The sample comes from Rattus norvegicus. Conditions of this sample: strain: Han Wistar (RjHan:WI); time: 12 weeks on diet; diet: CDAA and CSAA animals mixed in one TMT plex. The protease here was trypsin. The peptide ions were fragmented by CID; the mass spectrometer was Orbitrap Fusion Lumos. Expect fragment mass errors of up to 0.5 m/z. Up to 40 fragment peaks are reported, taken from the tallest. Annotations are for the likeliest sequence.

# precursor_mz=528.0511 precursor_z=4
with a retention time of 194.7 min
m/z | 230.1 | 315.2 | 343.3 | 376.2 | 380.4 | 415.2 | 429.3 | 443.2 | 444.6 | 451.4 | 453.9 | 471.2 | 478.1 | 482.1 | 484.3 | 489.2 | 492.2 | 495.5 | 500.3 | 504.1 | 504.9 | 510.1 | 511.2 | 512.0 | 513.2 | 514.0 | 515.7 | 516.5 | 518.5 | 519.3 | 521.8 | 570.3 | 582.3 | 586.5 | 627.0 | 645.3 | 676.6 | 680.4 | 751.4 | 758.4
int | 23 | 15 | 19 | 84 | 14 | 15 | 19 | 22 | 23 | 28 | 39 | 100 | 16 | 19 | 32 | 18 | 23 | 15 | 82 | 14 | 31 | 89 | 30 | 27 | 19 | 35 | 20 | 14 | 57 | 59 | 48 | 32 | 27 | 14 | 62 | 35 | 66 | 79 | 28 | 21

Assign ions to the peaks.
y1 (376.2); y7^2 (504.9); y8^2 (570.3); y9^2 (627.0); y10^2 (676.6); y10^3 (451.4); y11^3 (489.2); b1 (343.3); b5 (758.4); y2-H2O (415.2); a1 (315.2); b4 or b10^2 (645.3)

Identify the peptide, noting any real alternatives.
[+229.1629]-LGNMIVIMMGHHLGK[+229.1629]
Match confidence: firm, 99%

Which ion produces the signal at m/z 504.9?
The ion at m/z 504.9 is y7^2, corresponding to the last 7 residues (MGHHLGK), charge 2+.

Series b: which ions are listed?
b1 and b5.

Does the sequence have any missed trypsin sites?
The peptide contains none.